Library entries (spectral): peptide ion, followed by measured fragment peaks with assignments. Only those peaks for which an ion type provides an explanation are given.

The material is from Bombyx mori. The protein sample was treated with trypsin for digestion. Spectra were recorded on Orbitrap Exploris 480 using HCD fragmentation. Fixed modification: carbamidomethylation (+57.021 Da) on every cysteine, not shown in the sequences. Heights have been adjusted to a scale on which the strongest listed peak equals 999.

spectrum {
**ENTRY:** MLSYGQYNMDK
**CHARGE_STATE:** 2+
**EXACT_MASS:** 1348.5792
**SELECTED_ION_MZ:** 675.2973
m/z,intensity,annotation
147.113,49,y1
186.088,57,internal GQ
201.123,34,internal LS
217.137,999,a2
223.108,170,internal SY-CO
245.133,240,b2
246.091,15,internal NM
251.104,46,internal SY
262.140,102,y2
278.115,40,internal YN
314.155,91,b3-H2O
332.165,76,b3
349.152,53,internal YGQ
361.119,18,internal NMD
393.178,73,y3
436.186,28,internal SYGQ
490.195,42,y4-NH3
501.210,20,y8-NH3^2
507.226,164,y4
524.186,32,internal YNMD
670.290,177,y5
781.328,26,y6-NH3
798.356,52,y6
838.335,33,y7-NH3
855.369,348,y7
1018.435,155,y8
1087.459,31,y9-H2O
1105.464,413,y9
1200.546,20,y10-H2O
1218.545,81,y10
}
Reliability: very high

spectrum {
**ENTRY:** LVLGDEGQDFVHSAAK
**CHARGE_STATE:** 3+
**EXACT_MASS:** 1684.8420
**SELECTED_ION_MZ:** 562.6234
m/z,intensity,annotation
185.165,999,a2
213.160,534,b2
218.150,47,y2
286.140,77,internal LGD
302.099,44,internal GDE
376.220,114,y4
513.281,108,y5
585.781,56,y11-H2O^2
612.348,244,y6
680.812,54,y13^2
759.422,57,y7
874.445,122,y8
1059.529,108,y10
}
Reliability: very high

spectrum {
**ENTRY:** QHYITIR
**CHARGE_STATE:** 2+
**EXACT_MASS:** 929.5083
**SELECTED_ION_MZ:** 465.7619
m/z,intensity,annotation
101.071,97,a1
110.072,999,immonium H
112.087,67,immonium R-NH3
136.076,747,immonium Y
158.092,107,y1-NH3
175.119,569,y1
187.144,68,internal IT-CO
215.140,104,internal IT
248.115,240,b2-H2O
249.099,665,b2-NH3
271.178,71,y2-NH3
288.204,92,y2
372.226,62,y3-NH3
389.252,241,y3
401.733,105,y6^2
412.162,147,b3-NH3
456.759,295,parent-H2O^2
502.337,396,y4
665.400,955,y5
}
Reliability: very high

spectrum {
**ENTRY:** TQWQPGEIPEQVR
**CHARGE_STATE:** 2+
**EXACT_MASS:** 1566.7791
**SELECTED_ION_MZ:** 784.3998
m/z,intensity,annotation
159.092,145,immonium W
175.119,32,y1
202.119,22,a2
212.104,20,b2-H2O
230.114,439,b2
243.135,13,internal EI
284.125,22,internal PGE
287.152,18,internal QW-CO
315.146,113,internal QW
355.163,12,internal PEQ
397.210,17,internal PGEI
399.166,13,b3-NH3
402.247,24,y3
416.194,100,b3
512.776,32,y9^2
527.226,13,b4-NH3
544.253,35,b4
567.800,33,y10-H2O^2
611.316,25,y5-NH3
628.344,176,y5
741.428,82,y6
870.474,15,y7
927.492,51,y8
1006.526,11,y9-H2O
1007.521,26,y9-NH3
1024.545,999,y9
1134.598,16,y10-H2O
1135.580,60,y10-NH3
1152.605,84,y10
1338.684,92,y11
}
Reliability: very high